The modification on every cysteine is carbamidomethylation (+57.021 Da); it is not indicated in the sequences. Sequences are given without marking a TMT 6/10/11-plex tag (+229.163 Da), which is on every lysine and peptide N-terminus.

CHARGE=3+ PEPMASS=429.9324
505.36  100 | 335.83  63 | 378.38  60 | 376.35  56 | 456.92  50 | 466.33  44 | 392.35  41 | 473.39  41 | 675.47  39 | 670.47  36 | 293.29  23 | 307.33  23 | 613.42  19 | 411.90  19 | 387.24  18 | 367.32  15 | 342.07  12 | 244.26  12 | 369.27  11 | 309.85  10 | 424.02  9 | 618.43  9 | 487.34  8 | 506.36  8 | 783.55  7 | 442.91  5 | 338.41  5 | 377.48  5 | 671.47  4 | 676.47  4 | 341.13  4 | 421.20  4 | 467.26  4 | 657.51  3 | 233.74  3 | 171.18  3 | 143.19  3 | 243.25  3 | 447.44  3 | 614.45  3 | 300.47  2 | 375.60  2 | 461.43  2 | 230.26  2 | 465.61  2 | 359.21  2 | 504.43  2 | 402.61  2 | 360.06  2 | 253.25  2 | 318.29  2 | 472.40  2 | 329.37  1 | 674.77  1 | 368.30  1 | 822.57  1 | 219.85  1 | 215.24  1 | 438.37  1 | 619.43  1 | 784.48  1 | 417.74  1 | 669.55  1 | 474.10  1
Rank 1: HVFGLEK
Estimated confidence: secure
Also possible: -
PTMs: only the fixed ones; Mass error: +0.1 ppm; Matched intensity: 72%; Bond coverage: 6 of 6; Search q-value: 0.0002; Taxon: Homo sapiens; Measured neutral mass: 1286.775 Da; Stretches of unproven order: none
Assigned peaks: b2²⁺ (233.74); b3²⁺ (307.33); y3²⁺ (309.85); b4²⁺ (335.83); y4²⁺ (338.41); b1 (367.32); b1 iso1 (368.30); y1 (376.35); y1 iso1 (377.48); b5²⁺ (392.35); y5²⁺ (411.90); precursor-H2O³⁺ (424.02); b6²⁺ (456.92); y6²⁺ (461.43); b2 (466.33); b2 iso1 (467.26); y2-H2O (487.34); y2 (505.36); y2 iso1 (506.36); b3 (613.42); b3 iso1 (614.45); y3 (618.43); y3 iso1 (619.43); y4-H2O (657.51); b4 (670.47); b4 iso1 (671.47); y4 (675.47); y4 iso1 (676.47); b5 (783.55); b5 iso1 (784.48); y5 (822.57)

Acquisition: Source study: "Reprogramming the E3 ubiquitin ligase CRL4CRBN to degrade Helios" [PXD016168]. The sample was taken from Homo sapiens. Proteolytic enzyme: trypsin. How were the spectra acquired? On Orbitrap Fusion Lumos, using CID. The fragment scans are low resolution (about ±0.5 m/z).